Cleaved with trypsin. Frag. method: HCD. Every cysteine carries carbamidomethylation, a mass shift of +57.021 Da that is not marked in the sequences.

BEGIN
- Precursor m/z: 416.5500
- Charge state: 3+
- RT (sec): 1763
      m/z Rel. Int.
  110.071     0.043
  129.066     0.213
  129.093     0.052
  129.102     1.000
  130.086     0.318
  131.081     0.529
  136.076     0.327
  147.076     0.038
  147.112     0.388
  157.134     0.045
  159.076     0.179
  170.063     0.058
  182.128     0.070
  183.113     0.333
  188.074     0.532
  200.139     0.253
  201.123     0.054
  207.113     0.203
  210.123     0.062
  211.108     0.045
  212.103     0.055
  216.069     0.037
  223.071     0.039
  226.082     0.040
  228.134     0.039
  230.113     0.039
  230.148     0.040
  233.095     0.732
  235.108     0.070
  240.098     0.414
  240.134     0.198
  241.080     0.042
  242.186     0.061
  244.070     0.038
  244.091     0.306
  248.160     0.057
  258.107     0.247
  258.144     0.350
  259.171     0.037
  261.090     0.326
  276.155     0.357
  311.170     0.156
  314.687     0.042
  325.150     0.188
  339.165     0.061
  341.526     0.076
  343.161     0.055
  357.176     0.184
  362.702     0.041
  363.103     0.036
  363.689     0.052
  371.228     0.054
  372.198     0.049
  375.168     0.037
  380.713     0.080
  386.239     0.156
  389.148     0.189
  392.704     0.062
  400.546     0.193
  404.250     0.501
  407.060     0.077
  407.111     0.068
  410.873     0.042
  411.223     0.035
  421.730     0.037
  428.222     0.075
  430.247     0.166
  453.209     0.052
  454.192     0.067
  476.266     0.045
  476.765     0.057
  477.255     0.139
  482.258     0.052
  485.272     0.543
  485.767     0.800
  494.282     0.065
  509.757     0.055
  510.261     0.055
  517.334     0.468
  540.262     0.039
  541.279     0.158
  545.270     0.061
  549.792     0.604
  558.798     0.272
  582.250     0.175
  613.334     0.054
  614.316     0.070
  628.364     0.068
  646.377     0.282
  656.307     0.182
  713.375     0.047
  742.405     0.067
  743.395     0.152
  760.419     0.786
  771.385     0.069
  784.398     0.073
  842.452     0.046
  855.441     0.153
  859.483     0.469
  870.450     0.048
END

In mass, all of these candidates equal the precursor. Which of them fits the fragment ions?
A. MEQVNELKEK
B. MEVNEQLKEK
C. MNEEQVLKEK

A
Matched b and y ions: 14 for A, 8 for B and 6 for C.

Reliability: good, 90%
Fragment annotation: 129.102 (y(1)-H2O), 130.086 (y(1)-NH3), 147.112 (y(1)), 200.139 (internal QV-CO), 226.082 (internal NE-H2O), 228.134 (internal QV), 230.113 (internal EQ-CO), 233.095 (a(2)), 240.098 (internal EQ-H2O), 242.186 (internal LK), 244.091 (internal NE), 258.107 (internal EQ), 258.144 (y(2)-H2O), 259.171 (y(4)(2+)), 261.090 (b(2)), 276.155 (y(2)), 314.687 (y(5)-H2O(2+)), 325.150 (internal VNE-H2O), 339.165 (internal EQV-H2O), 343.161 (internal VNE), 357.176 (internal EQV), 371.228 (internal ELK), 372.198 (y(6)-NH3(2+)), 380.713 (y(6)(2+)), 386.239 (y(3)-H2O), 389.148 (b(3)), 404.250 (y(3)), 410.873 (prec-NH3(3+)), 421.730 (y(7)-NH3(2+)), 430.247 (y(7)(2+)), 485.272 (y(8)-H2O(2+)), 485.767 (y(8)-NH3(2+)), 494.282 (y(8)(2+)), 517.334 (y(4)), 549.792 (y(9)-H2O(2+)), 558.798 (y(9)(2+)), 628.364 (y(5)-H2O), 646.377 (y(5)), 742.405 (y(6)-H2O), 743.395 (y(6)-NH3), 760.419 (y(6)), 842.452 (y(7)-NH3), 859.483 (y(7))